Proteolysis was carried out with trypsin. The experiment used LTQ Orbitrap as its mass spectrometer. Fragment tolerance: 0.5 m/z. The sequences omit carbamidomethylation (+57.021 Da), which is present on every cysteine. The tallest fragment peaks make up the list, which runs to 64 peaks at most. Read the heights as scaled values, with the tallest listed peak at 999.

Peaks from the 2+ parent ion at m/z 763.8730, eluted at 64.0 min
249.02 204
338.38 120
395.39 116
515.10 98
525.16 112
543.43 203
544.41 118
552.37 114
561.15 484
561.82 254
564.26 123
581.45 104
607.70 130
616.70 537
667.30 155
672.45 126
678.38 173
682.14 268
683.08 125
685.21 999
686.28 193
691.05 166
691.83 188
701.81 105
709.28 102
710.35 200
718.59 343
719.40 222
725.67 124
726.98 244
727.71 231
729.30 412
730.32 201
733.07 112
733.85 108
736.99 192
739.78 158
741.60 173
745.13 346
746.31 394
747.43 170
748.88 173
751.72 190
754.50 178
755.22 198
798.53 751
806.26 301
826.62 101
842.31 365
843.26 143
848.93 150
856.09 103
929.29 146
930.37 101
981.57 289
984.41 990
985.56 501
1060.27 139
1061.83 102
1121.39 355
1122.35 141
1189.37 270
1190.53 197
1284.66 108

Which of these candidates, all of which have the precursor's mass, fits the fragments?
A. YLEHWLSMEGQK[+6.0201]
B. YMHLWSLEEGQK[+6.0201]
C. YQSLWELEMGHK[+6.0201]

Best fit: A
Matches among the b and y ions: 13 for A, 6 for B and 4 for C.

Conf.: almost certain
Assignments:
a2 249.02
a4 515.10
b4-18 525.16
y9^2+ 561.15
y6-18 667.30
y6 685.21
y6 M+1 686.28
b5 729.30
b5 M+1 730.32
y7 798.53
b6 842.31
b6 M+1 843.26
b7 929.29
b7 M+1 930.37
y8 984.41
y8 M+1 985.56
b8 1060.27
y9 1121.39
y9 M+1 1122.35
b9 1189.37
b9 M+1 1190.53